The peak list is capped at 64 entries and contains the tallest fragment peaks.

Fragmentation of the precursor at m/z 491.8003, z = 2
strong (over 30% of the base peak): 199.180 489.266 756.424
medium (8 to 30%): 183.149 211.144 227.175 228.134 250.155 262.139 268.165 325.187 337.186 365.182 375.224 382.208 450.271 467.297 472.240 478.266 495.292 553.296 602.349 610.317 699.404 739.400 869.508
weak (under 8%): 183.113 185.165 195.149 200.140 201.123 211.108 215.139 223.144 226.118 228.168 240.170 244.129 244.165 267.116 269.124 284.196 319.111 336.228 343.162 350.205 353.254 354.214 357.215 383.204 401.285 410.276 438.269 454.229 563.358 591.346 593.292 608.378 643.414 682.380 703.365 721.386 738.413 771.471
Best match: ILGPLNLDK (secure)
Mods: none
Error: +0.2 ppm
Bond coverage: 7 of 8
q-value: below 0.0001
Protein: Elongation initiation factor 2 alpha subunit,putative (LMXM_03_0980, E9AJY2)
Taxon: Leishmania mexicana
Measured neutral mass: 981.586 Da
Order not shown by the fragments: D8-K9
Assignments: 183.149 = internal-PL-CO, 199.180 = a2, 200.140 = internal-LN-CO, 211.144 = internal-PL, 227.175 = b2, 228.134 = internal-LN, 244.129 = y2-H2O, 262.139 = y2, 268.165 = internal-LGP, 284.196 = b3, 325.187 = internal-PLN, 343.162 = internal-NLD, 350.205 = y6^2, 357.215 = y3-H2O, 375.224 = y3, 382.208 = internal-GPLN, 438.269 = internal-PLNL, 472.240 = y4-NH3, 489.266 = y4, 553.296 = internal-PLNLD, 591.346 = b6-NH3, 602.349 = y5, 608.378 = b6, 682.380 = y6-NH3, 699.404 = y6, 738.413 = y7-H2O, 739.400 = y7-NH3, 756.424 = y7, 869.508 = y8

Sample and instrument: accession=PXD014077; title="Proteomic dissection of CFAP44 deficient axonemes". Organism of origin: Leishmania mexicana MHOM/GT/2001/U1103. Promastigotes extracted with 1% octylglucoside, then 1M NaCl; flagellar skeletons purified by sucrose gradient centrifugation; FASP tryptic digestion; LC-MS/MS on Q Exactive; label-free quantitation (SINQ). Sample details: strain: MHOM/GT/2001/U1103 Cas9 T7; material: flagellar skeletons (axonemes) of promastigotes; genotype: parental (Cas9 T7); extract: detergent- and salt-insoluble flagellar skeleton fraction. Protein digestion was performed with trypsin. Spectra from Q Exactive, fragmentation method HCD.